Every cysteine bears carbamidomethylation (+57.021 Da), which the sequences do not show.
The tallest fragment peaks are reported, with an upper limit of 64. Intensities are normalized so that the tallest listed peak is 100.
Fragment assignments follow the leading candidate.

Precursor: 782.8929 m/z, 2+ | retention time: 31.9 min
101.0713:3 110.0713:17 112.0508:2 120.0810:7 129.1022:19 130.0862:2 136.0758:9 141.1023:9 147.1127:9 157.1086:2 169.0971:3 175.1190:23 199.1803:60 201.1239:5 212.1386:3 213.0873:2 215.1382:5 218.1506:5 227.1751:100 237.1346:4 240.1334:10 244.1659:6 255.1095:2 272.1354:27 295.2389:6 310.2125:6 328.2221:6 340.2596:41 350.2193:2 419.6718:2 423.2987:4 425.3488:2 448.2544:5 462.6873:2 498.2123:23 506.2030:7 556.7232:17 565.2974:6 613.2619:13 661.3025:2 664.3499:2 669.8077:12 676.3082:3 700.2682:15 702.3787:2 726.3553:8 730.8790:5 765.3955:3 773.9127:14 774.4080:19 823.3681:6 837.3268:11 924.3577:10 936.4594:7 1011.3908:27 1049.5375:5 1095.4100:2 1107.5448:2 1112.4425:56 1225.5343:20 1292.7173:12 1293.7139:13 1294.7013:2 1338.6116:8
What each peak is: 227.18: b(2) | 199.18: a(2) | 1112.44: y(9) | 340.26: b(3) | 1011.39: y(8) | 498.21: y(3) | 175.12: y(1) | 1225.53: y(10) | 556.72: y(9) 2+ | 110.07: imm H | 700.27: y(5) | 613.26: y(10) 2+ | 669.81: y(11) 2+ | 837.33: y(6) | 924.36: y(7) | 136.08: imm Y | 1338.61: y(11) | 726.36: y(12) 2+ | 506.20: y(8) 2+ | 310.21: int LIT-H2O | 328.22: int LIT | 215.14: int IT | 157.11: y(1)-H2O | 462.69: y(7) 2+ | 661.30: y(11)-NH3 2+ | 1095.41: y(9)-NH3
Assignment: LLLITSSHSDYCR [99%]
Mods: only the fixed ones | Molecular formula: C67H109N19O22S | Theoretical neutral mass: 1563.7715 Da | Bond coverage: 10 of 12 | Protein match: 5'-nucleotidase domain-containing protein 1 (NT5DC1, Q5TFE4) | Organism: Homo sapiens | Order not fixed by the main ion series: S9-D10, Y11-C12

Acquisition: Sample from Homo sapiens. Recorded for this sample: run type: fraction series; strain: MHCC97H; material: cells; health: hepatocellular carcinoma; method: Q Exactive, data-dependent LC-MS/MS. Precursors were fragmented using HCD.